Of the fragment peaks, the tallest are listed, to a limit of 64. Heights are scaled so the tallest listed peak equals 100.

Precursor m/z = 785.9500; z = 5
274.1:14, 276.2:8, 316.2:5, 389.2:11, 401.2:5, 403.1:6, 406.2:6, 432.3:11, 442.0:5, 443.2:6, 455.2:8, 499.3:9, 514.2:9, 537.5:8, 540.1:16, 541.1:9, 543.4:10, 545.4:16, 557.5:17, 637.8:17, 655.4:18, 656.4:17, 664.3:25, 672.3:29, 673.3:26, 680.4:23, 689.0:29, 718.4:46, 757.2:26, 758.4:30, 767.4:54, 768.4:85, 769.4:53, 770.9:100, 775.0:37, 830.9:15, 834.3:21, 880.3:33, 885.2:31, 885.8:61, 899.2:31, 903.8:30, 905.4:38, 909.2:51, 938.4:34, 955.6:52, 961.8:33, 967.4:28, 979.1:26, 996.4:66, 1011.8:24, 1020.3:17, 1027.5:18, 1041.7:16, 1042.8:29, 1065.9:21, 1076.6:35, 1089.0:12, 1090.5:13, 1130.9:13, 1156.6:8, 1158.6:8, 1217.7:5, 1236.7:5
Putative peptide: SWDFGAFQSSSATDSSMEEIFQHLM(ox)AYHQEASKR at M+1 - 50%; else SWDFGAFQ(deam)SSSATDSSMEEIFQHLM(ox)AYHQEASKR - 5%
Deamidation and a 13C precursor both add about 1 Da.
Neutral mass: 3924.714 Da (M+1 peak)
Labelled peaks under the best match:
274.1 b(2)
389.2 b(3)
406.2 b(7)++
443.2 y(4)-H2O
545.4 y(9)++
664.3 b(6)
718.4 y(6)
885.8 y(22)+++
909.2 y(23)+++
938.4 y(24)+++ or y(15)++
961.8 b(18)++
967.4 y(25)+++
996.4 y(26)+++
1236.7 y(10)

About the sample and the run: Origin (species): Homo sapiens. Sample conditions: strain: 293T; material: cell lysate; extract: streptavidin affinity purification. Proteins were cut into peptides with trypsin. Instrument | LTQ Orbitrap Velos. MS2 resolution: low (0.5 m/z tolerance).